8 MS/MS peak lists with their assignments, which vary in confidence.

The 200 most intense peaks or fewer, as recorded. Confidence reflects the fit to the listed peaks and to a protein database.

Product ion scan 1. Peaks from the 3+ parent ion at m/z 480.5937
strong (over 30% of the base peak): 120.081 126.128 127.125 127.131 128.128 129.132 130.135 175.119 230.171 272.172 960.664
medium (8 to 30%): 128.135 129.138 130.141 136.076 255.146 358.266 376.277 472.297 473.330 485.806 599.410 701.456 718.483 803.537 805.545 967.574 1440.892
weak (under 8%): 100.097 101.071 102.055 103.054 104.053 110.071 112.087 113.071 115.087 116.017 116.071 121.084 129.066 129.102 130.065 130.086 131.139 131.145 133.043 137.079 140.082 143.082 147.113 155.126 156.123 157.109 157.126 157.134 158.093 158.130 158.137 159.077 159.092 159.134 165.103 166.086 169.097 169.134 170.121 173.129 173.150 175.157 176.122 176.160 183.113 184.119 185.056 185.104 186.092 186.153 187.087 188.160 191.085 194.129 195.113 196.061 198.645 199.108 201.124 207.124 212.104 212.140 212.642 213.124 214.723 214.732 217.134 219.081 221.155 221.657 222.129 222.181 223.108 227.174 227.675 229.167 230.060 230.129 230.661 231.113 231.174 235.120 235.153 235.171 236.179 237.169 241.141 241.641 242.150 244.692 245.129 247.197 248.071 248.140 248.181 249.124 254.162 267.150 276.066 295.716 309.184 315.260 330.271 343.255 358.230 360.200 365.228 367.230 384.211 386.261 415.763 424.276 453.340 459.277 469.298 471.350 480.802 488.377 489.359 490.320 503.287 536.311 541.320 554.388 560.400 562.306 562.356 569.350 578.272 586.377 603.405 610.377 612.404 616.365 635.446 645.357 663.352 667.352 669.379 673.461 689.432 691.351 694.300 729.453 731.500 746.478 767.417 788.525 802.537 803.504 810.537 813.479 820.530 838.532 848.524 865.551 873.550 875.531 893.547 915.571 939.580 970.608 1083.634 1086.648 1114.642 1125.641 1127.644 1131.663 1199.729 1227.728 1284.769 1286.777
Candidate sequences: {"K(+229.16)LQFFC(+57.02)DPR": "tentative", "(+229.16)-KLQFFC(+57.02)DPR": "doubtful"}
Ion assignments, assuming the first:
ion	m/z
immonium Q	101.071
immonium R-NH3	112.087
immonium F	120.081
immonium F+i	121.084
reporter ion	126.128
reporter ion	127.125
reporter ion	127.131
reporter ion	128.128
reporter ion	128.135
reporter ion	129.132
reporter ion	129.138
reporter ion	130.135
reporter ion	130.141
reporter ion	131.139
reporter ion	131.145
immonium C(cam)	133.043
y1-H2O	157.109
y1-NH3	158.093
y1	175.119
y1+i	176.122
b2-H2O²⁺	227.174
b2-H2O²⁺+i	227.675
tag ion	230.171
tag ion+i	231.174
b2²⁺	236.179
y2-H2O	254.162
y2-NH3	255.146
y2	272.172
a1	330.271
b4-NH3²⁺	365.228
b2-H2O	453.340
b2	471.350
b3	599.410
y5	694.300
a4	718.483
b4-NH3	729.453
b4	746.478
a5	865.551
b5-H2O	875.531
b5	893.547

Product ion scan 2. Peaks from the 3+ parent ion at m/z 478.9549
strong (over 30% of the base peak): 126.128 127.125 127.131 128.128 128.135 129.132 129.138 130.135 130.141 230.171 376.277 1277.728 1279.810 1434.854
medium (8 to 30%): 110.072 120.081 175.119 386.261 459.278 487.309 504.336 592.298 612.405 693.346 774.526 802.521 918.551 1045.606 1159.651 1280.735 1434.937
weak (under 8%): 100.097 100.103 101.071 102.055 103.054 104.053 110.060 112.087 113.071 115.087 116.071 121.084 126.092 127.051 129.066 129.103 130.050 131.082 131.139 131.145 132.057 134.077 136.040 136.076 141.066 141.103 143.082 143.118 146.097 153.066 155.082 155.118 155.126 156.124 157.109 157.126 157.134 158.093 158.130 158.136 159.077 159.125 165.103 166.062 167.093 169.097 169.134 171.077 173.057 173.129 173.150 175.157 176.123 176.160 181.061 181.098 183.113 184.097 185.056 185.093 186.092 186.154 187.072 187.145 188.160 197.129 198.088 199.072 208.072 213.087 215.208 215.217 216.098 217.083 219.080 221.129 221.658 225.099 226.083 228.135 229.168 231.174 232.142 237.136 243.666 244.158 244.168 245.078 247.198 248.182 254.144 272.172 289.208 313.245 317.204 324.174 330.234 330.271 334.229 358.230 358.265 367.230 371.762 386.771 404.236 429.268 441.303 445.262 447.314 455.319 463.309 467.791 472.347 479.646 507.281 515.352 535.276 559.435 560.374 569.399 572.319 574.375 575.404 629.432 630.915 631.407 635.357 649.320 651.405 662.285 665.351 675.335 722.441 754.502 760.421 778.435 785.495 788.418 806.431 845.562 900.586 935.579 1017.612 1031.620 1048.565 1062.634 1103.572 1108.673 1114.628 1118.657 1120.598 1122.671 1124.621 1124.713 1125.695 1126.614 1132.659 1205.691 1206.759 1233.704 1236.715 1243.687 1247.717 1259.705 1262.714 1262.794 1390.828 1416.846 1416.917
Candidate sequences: {"(+229.16)-SSMGTLPK(+229.16)R": "fairly confident"}
Species: Homo sapiens
Ion assignments:
ion	m/z
immonium M	104.053
immonium R-NH3	112.087
reporter ion	126.128
reporter ion	127.125
reporter ion	127.131
reporter ion	128.128
reporter ion	128.135
reporter ion	129.132
reporter ion	129.138
reporter ion	130.135
reporter ion	130.141
reporter ion	131.139
reporter ion	131.145
y1-H2O	157.109
y1-NH3	158.093
y1	175.119
y1+i	176.123
tag ion	230.171
tag ion+i	231.174
a1	289.208
b1	317.204
y4²⁺	371.762
b2	404.236
a3	507.281
y2-NH3	515.352
b3	535.276
b4	592.298
y3-NH3	612.405
y3	629.432
a5	665.351
b5-H2O	675.335
b5	693.346
a6	778.435
b6-H2O	788.418
b6	806.431
y6	900.586
y7	1031.620
y8	1118.657
precursor	1434.854

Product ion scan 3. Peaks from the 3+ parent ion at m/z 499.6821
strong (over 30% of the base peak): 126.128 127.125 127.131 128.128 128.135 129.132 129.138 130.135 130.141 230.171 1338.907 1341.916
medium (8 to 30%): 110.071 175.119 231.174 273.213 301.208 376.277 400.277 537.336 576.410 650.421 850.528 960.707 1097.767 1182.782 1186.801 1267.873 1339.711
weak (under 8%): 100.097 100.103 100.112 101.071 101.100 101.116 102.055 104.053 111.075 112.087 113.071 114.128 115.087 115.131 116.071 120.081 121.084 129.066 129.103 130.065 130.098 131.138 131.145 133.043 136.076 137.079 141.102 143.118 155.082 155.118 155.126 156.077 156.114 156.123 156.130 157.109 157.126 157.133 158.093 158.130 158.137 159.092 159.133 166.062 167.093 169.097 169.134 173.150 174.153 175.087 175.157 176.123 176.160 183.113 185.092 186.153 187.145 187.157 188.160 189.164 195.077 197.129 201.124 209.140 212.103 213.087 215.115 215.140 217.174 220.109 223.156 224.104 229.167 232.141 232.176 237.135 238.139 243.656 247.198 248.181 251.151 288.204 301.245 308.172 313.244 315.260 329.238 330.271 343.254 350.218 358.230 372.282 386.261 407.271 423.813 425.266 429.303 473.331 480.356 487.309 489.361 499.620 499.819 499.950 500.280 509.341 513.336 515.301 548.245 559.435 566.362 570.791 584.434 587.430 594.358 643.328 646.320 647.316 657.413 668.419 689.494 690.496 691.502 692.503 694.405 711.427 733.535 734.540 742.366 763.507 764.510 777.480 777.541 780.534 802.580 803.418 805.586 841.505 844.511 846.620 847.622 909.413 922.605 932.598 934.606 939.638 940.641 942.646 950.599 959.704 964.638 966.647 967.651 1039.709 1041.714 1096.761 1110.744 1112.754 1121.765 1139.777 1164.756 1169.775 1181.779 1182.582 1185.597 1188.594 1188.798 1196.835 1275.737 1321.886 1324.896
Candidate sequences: {"(+229.16)-AVHLLK(+229.16)K(+229.16) selected as M+1": "confident"}
Species: Homo sapiens
Ion assignments:
ion	m/z
immonium H	110.071
immonium H+i	111.075
reporter ion	126.128
reporter ion	127.125
reporter ion	127.131
reporter ion	128.128
reporter ion	128.135
reporter ion	129.132
reporter ion	129.138
reporter ion	130.135
reporter ion	130.141
reporter ion	131.138
reporter ion	131.145
tag ion	230.171
tag ion+i	231.174
tag ion+2i	232.176
a1	273.213
b1	301.208
int VHL	350.218
a2	372.282
y1	376.277
b2	400.277
y3²⁺	423.813
y4²⁺	480.356
a3	509.341
b3	537.336
int LLK(+229.16)	584.434
b4	650.421
y2	733.535
y2+i	734.540
b5	763.507
b5+i	764.510
y3	846.620
y3+i	847.622
y4	959.704
y4+i	960.707
y5	1096.761
y5+i	1097.767

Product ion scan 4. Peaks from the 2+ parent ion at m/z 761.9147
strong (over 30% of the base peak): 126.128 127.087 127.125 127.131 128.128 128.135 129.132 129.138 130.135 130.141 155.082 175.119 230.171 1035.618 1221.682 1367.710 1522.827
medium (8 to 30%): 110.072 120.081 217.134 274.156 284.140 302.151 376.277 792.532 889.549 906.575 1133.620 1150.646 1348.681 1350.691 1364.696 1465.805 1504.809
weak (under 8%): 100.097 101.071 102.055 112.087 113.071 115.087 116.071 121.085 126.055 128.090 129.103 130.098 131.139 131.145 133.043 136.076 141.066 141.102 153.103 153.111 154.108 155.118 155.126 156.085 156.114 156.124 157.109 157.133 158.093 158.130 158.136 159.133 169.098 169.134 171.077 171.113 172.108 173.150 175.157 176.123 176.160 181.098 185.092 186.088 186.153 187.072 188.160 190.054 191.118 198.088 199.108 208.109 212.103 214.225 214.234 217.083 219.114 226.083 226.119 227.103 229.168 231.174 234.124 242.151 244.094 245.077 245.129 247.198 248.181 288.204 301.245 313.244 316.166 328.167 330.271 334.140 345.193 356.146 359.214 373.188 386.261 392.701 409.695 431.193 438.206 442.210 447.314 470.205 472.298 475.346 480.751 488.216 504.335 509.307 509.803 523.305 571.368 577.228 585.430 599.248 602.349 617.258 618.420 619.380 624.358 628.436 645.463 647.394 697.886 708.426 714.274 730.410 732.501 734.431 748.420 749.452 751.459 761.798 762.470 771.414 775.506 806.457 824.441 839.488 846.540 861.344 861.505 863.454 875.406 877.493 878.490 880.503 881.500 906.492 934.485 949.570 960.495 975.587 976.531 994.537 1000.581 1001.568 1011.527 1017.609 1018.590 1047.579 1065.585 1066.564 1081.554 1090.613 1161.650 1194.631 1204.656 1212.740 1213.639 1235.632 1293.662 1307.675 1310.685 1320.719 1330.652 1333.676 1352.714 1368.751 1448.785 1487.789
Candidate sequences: {"GPFADENFK(+229.16)LR": "confident"}
Species: Homo sapiens
Ion assignments:
ion	m/z
immonium E	102.055
immonium R-NH3	112.087
immonium F	120.081
immonium F+i	121.085
reporter ion	126.128
reporter ion	127.125
reporter ion	127.131
reporter ion	128.128
reporter ion	128.135
reporter ion	129.132
reporter ion	129.138
reporter ion	130.135
reporter ion	130.141
reporter ion	131.139
reporter ion	131.145
b2	155.082
b2+i	156.085
y1-H2O	157.109
y1-NH3	158.093
y1	175.119
y1+i	176.123
int AD	187.072
int FA-CO	191.118
int DE-CO	217.083
int PF-CO	217.134
int FA	219.114
int EN-H2O	226.083
tag ion	230.171
tag ion+i	231.174
int EN	244.094
int DE	245.077
int PF	245.129
a3	274.156
b3-H2O	284.140
y2	288.204
b3	302.151
int PFA	316.166
int FAD	334.140
a4	345.193
b4	373.188
int PFAD	431.193
b5-H2O	470.205
b5	488.216
y6-H2O²⁺	509.307
b6-H2O	599.248
b6	617.258
int FK(+229.16)L	618.420
int NFK(+229.16)	619.380
y3-NH3	628.436
y3	645.463
b7-NH3	714.274
int ENFK(+229.16)	748.420
y4-NH3	775.506
y4	792.532
b8-NH3	861.344
y5-NH3	889.549
y5	906.575
y6-H2O	1017.609
y6-NH3	1018.590
y6	1035.618
y7-NH3	1133.620
y7	1150.646
y8-NH3	1204.656
y8	1221.682
b9	1235.632
y9	1368.751
y10-NH3	1448.785
y10	1465.805
precursor	1522.827

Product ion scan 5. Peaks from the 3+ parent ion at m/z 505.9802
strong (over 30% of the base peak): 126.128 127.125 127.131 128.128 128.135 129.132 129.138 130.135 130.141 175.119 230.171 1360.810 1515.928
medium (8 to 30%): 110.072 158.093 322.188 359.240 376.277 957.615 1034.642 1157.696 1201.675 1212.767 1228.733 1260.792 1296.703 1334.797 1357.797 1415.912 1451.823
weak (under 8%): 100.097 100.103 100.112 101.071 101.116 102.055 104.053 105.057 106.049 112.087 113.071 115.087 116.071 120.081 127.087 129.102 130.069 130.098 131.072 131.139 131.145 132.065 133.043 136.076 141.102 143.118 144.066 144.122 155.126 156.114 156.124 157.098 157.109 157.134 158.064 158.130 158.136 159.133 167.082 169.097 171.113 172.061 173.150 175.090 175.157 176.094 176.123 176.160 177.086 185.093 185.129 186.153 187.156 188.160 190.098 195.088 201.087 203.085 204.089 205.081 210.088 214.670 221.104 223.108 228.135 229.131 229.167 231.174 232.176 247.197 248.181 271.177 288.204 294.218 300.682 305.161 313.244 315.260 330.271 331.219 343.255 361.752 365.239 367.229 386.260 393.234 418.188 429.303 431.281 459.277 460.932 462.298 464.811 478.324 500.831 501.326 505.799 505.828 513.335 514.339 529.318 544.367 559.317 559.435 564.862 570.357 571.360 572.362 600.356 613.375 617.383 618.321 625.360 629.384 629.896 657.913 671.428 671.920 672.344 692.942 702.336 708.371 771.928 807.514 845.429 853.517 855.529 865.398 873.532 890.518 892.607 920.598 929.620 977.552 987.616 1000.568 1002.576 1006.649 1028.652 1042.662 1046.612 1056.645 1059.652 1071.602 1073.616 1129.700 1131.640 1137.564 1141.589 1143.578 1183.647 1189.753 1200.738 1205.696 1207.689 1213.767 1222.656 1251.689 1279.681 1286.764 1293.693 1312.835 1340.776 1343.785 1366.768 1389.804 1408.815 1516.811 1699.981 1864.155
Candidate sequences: {"(+229.16)-AK(+100.02)AK(+229.16)AEAIR": "fairly confident"}
Species: Homo sapiens
Ion assignments:
ion	m/z
immonium E	102.055
immonium R-NH3	112.087
reporter ion	126.128
reporter ion	127.125
reporter ion	127.131
reporter ion	128.128
reporter ion	128.135
reporter ion	129.132
reporter ion	129.138
reporter ion	130.135
reporter ion	130.141
reporter ion	131.139
reporter ion	131.145
y1-H2O	157.109
y1-NH3	158.093
y1	175.119
y1+i	176.123
tag ion	230.171
tag ion+i	231.174
tag ion+2i	232.176
y2-NH3	271.177
y2	288.204
b3²⁺	300.682
y3	359.240
a2	501.326
b2	529.318
y5	559.317
a3	572.362
b3	600.356
a4	929.620
b4	957.615
y7	987.616
b5	1028.652
a6	1129.700
b6	1157.696
a7	1200.738
b7	1228.733
precursor	1515.928

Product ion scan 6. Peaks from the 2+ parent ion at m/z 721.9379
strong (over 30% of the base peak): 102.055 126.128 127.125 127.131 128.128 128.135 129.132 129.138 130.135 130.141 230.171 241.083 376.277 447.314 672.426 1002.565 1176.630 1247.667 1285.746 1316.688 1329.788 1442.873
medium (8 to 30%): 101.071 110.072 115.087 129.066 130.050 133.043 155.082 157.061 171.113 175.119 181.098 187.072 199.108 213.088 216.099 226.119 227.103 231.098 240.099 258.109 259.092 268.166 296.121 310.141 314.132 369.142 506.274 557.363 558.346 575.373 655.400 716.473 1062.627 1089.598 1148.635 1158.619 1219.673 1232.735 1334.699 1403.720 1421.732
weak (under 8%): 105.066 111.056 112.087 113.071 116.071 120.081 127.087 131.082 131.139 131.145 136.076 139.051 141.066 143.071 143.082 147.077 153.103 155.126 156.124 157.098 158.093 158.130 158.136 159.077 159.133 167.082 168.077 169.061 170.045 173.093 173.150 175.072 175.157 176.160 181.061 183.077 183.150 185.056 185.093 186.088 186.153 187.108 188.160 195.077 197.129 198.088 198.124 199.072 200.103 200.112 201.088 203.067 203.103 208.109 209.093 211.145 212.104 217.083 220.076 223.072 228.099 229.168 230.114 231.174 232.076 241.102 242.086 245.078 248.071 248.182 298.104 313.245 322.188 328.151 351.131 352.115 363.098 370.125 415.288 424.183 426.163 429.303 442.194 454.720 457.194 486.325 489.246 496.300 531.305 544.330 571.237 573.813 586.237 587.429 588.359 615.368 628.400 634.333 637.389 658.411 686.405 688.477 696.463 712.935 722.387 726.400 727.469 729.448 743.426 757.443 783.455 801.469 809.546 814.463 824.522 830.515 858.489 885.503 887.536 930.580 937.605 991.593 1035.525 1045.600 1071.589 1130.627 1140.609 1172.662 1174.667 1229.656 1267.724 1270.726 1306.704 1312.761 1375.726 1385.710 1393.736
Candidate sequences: {"LPGLAK(+229.16)QPSFR": "fairly confident"}
Species: Homo sapiens
Ion assignments:
ion	m/z
immonium Q	101.071
immonium R-NH3	112.087
immonium F	120.081
reporter ion	126.128
reporter ion	127.125
reporter ion	127.131
reporter ion	128.128
reporter ion	128.135
reporter ion	129.132
reporter ion	129.138
reporter ion	130.135
reporter ion	130.141
reporter ion	131.139
reporter ion	131.145
y1-NH3	158.093
y1	175.119
a2	183.150
b2	211.145
tag ion	230.171
tag ion+i	231.174
b3	268.166
y2	322.188
y4-NH3	489.246
y6²⁺	496.300
y4	506.274
y8²⁺	588.359
y5	634.333
precursor-H2O²⁺	712.935
b6	809.546
b7	937.605
y6	991.593
y7-NH3	1045.600
y7	1062.627
y9	1232.735
y10-NH3	1312.761
y10	1329.788
precursor	1442.873

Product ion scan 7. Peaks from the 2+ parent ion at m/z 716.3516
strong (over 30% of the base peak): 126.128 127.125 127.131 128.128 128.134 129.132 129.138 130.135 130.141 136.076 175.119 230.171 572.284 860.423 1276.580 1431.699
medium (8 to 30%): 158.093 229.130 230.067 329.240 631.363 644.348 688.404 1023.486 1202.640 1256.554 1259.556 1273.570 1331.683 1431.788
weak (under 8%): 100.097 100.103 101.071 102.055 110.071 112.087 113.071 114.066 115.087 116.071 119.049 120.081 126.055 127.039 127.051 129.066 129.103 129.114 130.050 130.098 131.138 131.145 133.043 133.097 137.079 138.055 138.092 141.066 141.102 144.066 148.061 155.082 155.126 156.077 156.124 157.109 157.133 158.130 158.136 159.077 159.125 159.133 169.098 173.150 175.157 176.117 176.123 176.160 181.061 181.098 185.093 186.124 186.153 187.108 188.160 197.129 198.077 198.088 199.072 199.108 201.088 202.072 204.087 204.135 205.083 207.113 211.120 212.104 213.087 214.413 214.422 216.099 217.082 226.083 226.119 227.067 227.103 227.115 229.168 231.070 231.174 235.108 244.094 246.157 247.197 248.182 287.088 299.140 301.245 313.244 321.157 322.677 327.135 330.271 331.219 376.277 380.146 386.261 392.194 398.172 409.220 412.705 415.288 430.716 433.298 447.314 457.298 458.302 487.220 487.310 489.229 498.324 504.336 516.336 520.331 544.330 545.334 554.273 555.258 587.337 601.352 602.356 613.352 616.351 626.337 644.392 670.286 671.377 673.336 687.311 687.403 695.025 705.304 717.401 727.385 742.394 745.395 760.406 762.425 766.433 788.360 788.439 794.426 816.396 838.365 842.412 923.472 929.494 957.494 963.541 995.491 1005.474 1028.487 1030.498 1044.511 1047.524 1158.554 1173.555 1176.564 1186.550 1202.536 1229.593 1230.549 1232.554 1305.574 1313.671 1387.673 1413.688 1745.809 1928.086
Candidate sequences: {"(+229.16)-EGK(+100.02)TDYYAR": "fairly confident"}
Species: Homo sapiens
Ion assignments:
ion	m/z
immonium E	102.055
immonium R-NH3	112.087
reporter ion	126.128
reporter ion	127.125
reporter ion	127.131
reporter ion	128.128
reporter ion	128.134
immonium R	129.114
reporter ion	129.132
reporter ion	129.138
reporter ion	130.135
reporter ion	130.141
reporter ion	131.138
reporter ion	131.145
immonium Y	136.076
immonium Y+i	137.079
y1-H2O	157.109
y1-NH3	158.093
y1	175.119
y1+i	176.123
y2-NH3	229.130
tag ion	230.171
tag ion+i	231.174
y2	246.157
a1	331.219
int TDY	380.146
y3-NH3	392.194
int YYA	398.172
y3	409.220
b5²⁺	430.716
y4-H2O	554.273
y4-NH3	555.258
y4	572.284
a3	616.351
b3-H2O	626.337
b3	644.348
y5-NH3	670.286
y5	687.311
a4	717.401
b4-H2O	727.385
b4	745.395
y6	788.360
b5-H2O	842.412
b5	860.423
a6	995.491
b6-H2O	1005.474
b6	1023.486
a7	1158.554
b7	1186.550
precursor	1431.699

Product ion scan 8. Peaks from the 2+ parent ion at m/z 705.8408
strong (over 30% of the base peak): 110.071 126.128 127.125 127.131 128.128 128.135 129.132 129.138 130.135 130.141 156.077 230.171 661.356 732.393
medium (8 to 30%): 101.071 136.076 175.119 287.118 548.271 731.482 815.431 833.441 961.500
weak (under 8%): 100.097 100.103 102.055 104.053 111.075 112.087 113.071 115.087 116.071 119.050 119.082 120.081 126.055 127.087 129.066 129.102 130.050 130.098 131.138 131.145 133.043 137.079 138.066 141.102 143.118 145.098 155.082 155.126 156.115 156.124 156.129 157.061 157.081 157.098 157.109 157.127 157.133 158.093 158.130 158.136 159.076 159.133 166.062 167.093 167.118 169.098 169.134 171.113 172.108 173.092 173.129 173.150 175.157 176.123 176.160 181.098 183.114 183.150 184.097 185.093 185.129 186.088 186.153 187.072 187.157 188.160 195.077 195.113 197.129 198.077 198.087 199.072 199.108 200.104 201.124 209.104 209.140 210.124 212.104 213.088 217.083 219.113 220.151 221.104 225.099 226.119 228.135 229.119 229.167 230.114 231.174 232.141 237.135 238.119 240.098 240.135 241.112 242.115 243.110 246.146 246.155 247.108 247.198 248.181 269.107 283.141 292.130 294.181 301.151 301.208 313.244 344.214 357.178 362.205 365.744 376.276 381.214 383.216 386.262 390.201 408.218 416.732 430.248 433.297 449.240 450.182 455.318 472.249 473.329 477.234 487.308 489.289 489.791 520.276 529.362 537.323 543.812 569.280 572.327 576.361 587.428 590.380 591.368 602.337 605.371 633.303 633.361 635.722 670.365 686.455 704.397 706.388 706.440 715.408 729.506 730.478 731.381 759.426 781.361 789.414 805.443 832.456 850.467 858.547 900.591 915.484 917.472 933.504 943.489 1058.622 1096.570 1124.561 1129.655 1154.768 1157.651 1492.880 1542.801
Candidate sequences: {"(+229.16)-C(+57.02)SALATQYMH": "confident"}
Species: Homo sapiens
Ion assignments:
ion	m/z
immonium Q	101.071
immonium M	104.053
immonium H	110.071
immonium H+i	111.075
reporter ion	126.128
reporter ion	127.125
reporter ion	127.131
reporter ion	128.128
reporter ion	128.135
reporter ion	129.132
reporter ion	129.138
reporter ion	130.135
reporter ion	130.141
reporter ion	131.138
reporter ion	131.145
immonium C(cam)	133.043
immonium Y	136.076
immonium Y+i	137.079
y1-H2O	138.066
int AT-CO	145.098
int AT-H2O	155.082
y1	156.077
int AL-CO	157.133
int SA	159.076
int AT	173.092
int AL	185.129
int TQ-H2O	212.104
int TQ	230.114
tag ion	230.171
tag ion+i	231.174
y2-H2O	269.107
int ATQ-H2O	283.141
y2	287.118
int QY	292.130
int ATQ	301.151
a1	362.205
b1	390.201
a2	449.240
y3	450.182
b2	477.234
a3	520.276
b3	548.271
a4	633.361
b4	661.356
a5	704.397
b5	732.393
a6	805.443
b6-H2O	815.431
b6	833.441
a7	933.504
b7-H2O	943.489
b7	961.500
a8	1096.570
b8	1124.561

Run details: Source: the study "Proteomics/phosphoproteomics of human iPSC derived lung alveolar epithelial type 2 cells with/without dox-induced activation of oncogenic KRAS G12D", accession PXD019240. Taxon: Homo sapiens. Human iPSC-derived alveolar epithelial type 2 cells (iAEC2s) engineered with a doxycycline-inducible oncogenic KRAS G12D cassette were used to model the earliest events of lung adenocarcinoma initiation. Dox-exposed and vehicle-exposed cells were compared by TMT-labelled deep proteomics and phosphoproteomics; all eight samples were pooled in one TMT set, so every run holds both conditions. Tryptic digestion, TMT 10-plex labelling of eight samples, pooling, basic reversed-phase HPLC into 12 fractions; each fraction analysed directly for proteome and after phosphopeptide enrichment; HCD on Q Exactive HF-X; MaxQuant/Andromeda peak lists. Protease for the digest: trypsin. Mass spectrometer used: Q Exactive HF-X. Fragment peaks have been charge-reduced to 1+ wherever their charge could be determined.